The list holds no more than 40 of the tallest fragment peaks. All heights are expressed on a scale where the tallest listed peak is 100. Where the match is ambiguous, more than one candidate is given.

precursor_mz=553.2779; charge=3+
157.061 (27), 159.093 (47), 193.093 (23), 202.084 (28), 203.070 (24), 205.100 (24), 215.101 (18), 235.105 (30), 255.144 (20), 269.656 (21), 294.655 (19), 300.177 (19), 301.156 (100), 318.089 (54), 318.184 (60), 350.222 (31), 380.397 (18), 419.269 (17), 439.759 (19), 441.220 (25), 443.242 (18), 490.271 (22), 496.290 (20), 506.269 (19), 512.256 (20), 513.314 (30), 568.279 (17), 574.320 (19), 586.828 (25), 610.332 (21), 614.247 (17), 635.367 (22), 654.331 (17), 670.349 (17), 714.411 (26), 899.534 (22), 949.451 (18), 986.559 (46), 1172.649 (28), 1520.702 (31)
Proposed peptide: SDDAPWSGTLDRPLK [75%]; or another sequence or form [25%]
Precursor neutral mass: 1656.812 Da
Annotated peaks: 159.093 is imm. W, 203.070 is b2, 318.089 is b3, 586.828 is y10^2, 899.534 is y8, 986.559 is y9, 1172.649 is y10

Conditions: The sample under study is from Mus musculus. The enzyme used for digestion was trypsin. Mass spectrometer: impact II.